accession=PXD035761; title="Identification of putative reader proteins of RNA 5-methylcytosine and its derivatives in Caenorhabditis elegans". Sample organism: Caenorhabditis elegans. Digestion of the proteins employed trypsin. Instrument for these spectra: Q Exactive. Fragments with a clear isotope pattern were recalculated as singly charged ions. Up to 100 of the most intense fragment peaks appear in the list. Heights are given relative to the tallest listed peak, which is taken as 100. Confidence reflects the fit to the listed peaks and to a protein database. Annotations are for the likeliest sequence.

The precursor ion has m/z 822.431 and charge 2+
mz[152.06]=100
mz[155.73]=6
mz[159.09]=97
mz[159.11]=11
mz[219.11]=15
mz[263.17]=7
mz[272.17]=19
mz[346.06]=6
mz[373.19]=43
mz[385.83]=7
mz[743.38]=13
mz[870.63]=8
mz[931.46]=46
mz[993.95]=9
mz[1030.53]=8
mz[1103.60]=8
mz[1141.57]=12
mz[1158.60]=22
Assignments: 159.09 -> imm W, 159.11 -> a2, 373.19 -> b3, 743.38 -> y6, 931.46 -> y8, 1030.53 -> y9, 1141.57 -> y10-NH3, 1158.60 -> y10
Candidate: SVWIQVTSPANWQK
P(correct): 0.90
Formula: C76H114N20O21; Backbone bonds with an ion: 5 of 13; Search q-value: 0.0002; Organism: Caenorhabditis elegans; Precursor neutral mass: 1642.847 Da